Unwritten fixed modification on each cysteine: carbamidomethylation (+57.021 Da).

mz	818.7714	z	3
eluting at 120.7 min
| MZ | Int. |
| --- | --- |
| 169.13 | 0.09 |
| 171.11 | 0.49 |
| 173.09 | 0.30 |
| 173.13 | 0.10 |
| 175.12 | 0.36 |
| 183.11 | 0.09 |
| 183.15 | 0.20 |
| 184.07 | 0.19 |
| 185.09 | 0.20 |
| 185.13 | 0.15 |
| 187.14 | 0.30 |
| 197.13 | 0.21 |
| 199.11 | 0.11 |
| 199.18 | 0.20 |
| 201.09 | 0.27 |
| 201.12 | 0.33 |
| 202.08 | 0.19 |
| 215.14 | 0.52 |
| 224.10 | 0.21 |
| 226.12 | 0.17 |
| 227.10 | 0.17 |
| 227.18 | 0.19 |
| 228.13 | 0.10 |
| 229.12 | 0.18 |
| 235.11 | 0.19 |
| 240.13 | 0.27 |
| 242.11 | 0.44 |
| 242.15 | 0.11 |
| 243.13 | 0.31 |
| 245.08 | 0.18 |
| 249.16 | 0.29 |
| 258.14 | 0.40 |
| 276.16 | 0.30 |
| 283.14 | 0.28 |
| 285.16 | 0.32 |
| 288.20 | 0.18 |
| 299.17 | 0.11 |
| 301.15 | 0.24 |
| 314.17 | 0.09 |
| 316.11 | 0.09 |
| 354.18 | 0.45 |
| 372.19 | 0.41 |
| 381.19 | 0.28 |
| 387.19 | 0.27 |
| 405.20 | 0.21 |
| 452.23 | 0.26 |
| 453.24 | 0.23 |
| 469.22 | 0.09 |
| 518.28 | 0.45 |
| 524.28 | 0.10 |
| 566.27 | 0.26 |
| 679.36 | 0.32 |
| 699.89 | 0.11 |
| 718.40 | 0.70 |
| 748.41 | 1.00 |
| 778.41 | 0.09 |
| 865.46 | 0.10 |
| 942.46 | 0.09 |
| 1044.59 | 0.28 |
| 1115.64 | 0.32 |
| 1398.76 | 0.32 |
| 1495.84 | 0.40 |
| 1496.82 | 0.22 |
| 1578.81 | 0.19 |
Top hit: AVNSVASTTGAPPWANLVSILEEK - 90%
Calculated mass: 2453.2802 Da
Bond coverage: 11 of 23
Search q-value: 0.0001
Protein: FH1/FH2 domain-containing protein 1 (FHOD1, Q9Y613)
Species: Homo sapiens
Order not fixed by the main ion series: A1-V2, V5-A11, P13-W14, N16-V18, S19-I20, E23-K24
Ion assignments: 276.16 = y2 | 405.20 = y3 | 518.28 = y4 | 718.40 = y6 | 1044.59 = y9 | 1115.64 = y10 | 1398.76 = y12 | 699.89 = y12²⁺ | 748.41 = y13²⁺ | 171.11 = b2 | 285.16 = b3 | 372.19 = b4 | 258.14 = y2-H2O | 387.19 = y3-H2O | 354.18 = b4-H2O | 453.24 = b5-H2O | 524.28 = b6-H2O | 942.46 = b11-NH3 | 173.13 = internal SI-CO | 183.11 = internal SI-H2O | 184.07 = internal NS-H2O | 199.18 = internal IL-CO | 201.12 = internal SI | 202.08 = internal NS | 215.14 = internal LE-CO | 226.12 = internal GAP | 227.18 = internal IL | 228.13 = internal NL | 243.13 = internal LE | 283.14 = internal VNS-H2O | 299.17 = internal ANL | 301.15 = internal VNS | 381.19 = internal PPW | 452.23 = internal APPW | 469.22 = internal PWAN | 566.27 = internal PPWAN | 679.36 = internal PPWANL

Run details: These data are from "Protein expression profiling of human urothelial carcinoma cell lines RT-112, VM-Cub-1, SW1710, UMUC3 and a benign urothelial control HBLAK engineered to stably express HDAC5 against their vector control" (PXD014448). The sample was prepared from Homo sapiens. Recorded for this sample: strain: UM-UC-3; material: cultured cells; genotype: empty vector control; health: urothelial carcinoma; medium: DMEM GlutaMAX with 10% fetal calf serum. The peptides result from digestion with trypsin. The spectra come from Q Exactive, and fragmentation was by HCD.